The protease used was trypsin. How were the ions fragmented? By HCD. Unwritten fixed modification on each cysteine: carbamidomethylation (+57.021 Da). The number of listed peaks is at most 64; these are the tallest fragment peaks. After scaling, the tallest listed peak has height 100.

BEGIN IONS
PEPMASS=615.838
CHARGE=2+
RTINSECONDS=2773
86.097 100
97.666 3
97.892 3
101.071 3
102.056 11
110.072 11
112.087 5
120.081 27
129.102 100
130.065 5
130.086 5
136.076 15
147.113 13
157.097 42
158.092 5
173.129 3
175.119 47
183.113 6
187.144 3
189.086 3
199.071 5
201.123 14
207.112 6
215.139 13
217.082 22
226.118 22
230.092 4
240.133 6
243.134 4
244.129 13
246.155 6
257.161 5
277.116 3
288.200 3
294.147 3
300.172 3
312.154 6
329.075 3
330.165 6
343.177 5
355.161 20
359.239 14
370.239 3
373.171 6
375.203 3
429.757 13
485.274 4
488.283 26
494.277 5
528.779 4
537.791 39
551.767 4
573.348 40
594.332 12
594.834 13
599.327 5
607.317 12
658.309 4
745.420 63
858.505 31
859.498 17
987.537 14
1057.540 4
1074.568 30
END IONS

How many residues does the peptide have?
10 residues.

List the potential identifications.
1. [Carbamyl]-ISEIEKEIAR [very high, 99%]

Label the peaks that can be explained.
immonium L/I 86.097, immonium E 102.056, immonium R-NH3 112.087, a1 129.102, b1 157.097, y1-NH3 158.092, y1 175.119, internal SE-CO 189.086, internal SE-H2O 199.071, internal EI-CO 215.139, internal SE 217.082, b2-H2O 226.118, internal EI 243.134, b2 244.129, y2 246.155, internal SEI-H2O 312.154, internal SEI 330.165, b3-H2O 355.161, y3 359.239, b3 373.171, y7²⁺ 429.757, y8-H2O²⁺ 485.274, y4 488.283, y8²⁺ 494.277, b9²⁺ 528.779, y9²⁺ 537.791, precursor-NH3²⁺ 607.317, y6 745.420, y7 858.505, y8 987.537, y9-NH3 1057.540, y9 1074.568